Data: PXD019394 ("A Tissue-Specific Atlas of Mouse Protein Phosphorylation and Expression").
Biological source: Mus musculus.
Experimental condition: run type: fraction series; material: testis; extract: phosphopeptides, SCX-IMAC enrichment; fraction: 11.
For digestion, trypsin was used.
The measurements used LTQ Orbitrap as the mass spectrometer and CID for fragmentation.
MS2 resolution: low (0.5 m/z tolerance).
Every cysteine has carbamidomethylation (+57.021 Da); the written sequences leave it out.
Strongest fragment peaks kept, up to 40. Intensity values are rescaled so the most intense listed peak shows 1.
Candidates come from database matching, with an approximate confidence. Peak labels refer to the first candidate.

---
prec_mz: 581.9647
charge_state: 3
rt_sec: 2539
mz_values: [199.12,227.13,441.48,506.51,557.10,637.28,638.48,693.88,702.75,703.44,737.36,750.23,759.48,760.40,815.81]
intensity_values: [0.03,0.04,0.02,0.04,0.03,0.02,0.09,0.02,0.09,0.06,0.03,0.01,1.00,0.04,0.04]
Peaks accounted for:
mz,ion
506.51,y8^2
557.10,y9^2
638.48,y10^2
702.75,y11^2
759.48,y12^2
815.81,y13^2
227.13,b2
199.12,a2
Suggested sequence: LLLEYTETGYEEKR [99%]
Modifications: none
Error: -0.2 ppm
Explained intensity: 88%
Cleavages seen: 6 of 13
From protein: Glutathione S-transferase Mu 6 (Gstm6, O35660)
Position in protein: 19-32
Protein's organism: Mus musculus
Observed mass: 1742.872 Da